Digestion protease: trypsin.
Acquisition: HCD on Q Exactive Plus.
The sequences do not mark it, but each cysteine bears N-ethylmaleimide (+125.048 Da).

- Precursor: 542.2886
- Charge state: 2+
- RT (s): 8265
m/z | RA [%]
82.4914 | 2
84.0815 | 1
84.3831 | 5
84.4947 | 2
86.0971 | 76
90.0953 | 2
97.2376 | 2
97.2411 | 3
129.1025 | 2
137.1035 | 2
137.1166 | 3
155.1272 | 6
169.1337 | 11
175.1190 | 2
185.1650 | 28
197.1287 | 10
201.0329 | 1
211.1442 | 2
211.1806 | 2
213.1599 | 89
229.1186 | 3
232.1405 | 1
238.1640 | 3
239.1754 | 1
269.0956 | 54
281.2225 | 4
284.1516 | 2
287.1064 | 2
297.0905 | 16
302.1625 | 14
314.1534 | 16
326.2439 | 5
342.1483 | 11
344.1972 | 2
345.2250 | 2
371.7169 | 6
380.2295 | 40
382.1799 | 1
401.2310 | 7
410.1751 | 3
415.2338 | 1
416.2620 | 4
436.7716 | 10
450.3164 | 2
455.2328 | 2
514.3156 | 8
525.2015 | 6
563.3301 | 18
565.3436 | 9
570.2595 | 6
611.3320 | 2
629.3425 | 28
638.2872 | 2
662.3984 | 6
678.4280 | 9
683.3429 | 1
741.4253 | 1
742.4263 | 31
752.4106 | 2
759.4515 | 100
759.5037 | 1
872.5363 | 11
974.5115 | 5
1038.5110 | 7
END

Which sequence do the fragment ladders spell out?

Neutral mass 1082.563 Da (precursor m/z 542.2886, 2+).

With water plus a proton (19.018) as the starting point, the y ladder from the C-terminus reads:
y1 155.1272: +136.1094 = K(+8.01)
y2 302.1625: +147.0353 = M(+15.99)
y3 401.2310: +99.0685 = V
y4 514.3156: +113.0846 = L/I
y5 629.3425: +115.0269 = D
y6 742.4263: +113.0838 = L/I
Delta (MH+ - last y): 341.14 = a gap that may be C(+125.05) + L/I (this step gives no order)

b ladder (N-terminus first), start = proton (1.007):
b2 342.1483: +341.1410 = a gap that may be C(+125.05) + L/I (this step gives no order)
b3 455.2328: +113.0845 = L/I
b4 570.2595: +115.0267 = D
b5 683.3429: +113.0834 = L/I
From the last b ion to the whole peptide (MH+, less water): 382.22 = an unresolved gap

Combined: {341.1410}LDLVM[+15.9949]K[+8.0142]. These steps give only the mass of each gap. I and L are not distinguished.

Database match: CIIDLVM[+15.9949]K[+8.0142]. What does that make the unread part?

The gap of 341.1410 is C[+125.0477]I, calculated 341.141.
The peptide's calculated mass is 1082.560 Da.

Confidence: 99%
Interpreted peaks:
immonium L/I: 86.10
y1-H2O: 137.12
y1: 155.13
y2-CH4SO: 238.16
y2-H2O: 284.15
y2: 302.16
a2: 314.15
b2: 342.15
y6^2+: 371.72
y3: 401.23
y4-CH4SO: 450.32
b3: 455.23
y4: 514.32
y5-CH4SO: 565.34
b4: 570.26
y5-H2O: 611.33
y5: 629.34
y6-CH4SO: 678.43
b5: 683.34
y6: 742.43